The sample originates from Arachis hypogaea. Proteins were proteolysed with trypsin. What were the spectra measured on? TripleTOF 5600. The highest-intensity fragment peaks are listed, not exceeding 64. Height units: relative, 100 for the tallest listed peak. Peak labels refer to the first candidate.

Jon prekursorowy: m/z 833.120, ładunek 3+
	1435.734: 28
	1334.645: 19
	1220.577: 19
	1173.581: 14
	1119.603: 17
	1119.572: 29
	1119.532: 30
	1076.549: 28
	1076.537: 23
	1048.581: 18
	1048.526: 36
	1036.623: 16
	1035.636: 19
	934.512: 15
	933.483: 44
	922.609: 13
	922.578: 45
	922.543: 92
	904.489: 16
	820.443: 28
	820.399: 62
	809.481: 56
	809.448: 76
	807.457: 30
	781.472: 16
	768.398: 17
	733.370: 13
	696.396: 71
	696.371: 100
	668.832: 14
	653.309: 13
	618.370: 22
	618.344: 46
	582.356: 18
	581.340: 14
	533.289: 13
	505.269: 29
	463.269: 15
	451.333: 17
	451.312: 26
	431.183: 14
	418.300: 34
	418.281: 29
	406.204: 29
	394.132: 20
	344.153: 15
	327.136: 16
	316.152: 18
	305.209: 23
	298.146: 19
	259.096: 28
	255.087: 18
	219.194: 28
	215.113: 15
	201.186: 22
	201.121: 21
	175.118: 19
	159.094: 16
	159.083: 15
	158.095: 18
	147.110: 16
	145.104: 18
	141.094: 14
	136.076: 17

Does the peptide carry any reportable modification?
Yes, list an iTRAQ 8-plex tag on the N-terminus.

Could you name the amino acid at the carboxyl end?
It is arginine (R).

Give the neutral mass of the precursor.
Evaluating 3 × (m/z − 1.00728) gives 2496.338 Da.

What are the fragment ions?
175.118: y1 +R | 406.204: y4 +SSG | 505.269: y5 +V | 733.370: y7 +DL | 933.483: y9 +LS | 1048.526: y10 +D | 1119.572: y11 +A | 1334.645: y13 +NT | 418.300: b1 +[iTRAQ8plex]-L | 696.396: b3 +YD | 809.481: b4 +L | 922.543: b5 +L | 1035.636: b6 +L | 158.095: y1-NH3 | 215.113: y2-NH3 | 781.472: a4 | 316.152: int(DLS) | 344.153: int(QNT) | 136.076: immonium Y

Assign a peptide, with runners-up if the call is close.
[iTRAQ8plex]-LYDLLLQNTADLSDLVSSGR
Match confidence: 99%

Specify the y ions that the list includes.
y1, y4, y5, y7, y9, y10, y11 and y13.

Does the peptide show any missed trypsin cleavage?
No site was missed.

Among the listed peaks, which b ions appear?
b1, b3, b4, b5 and b6.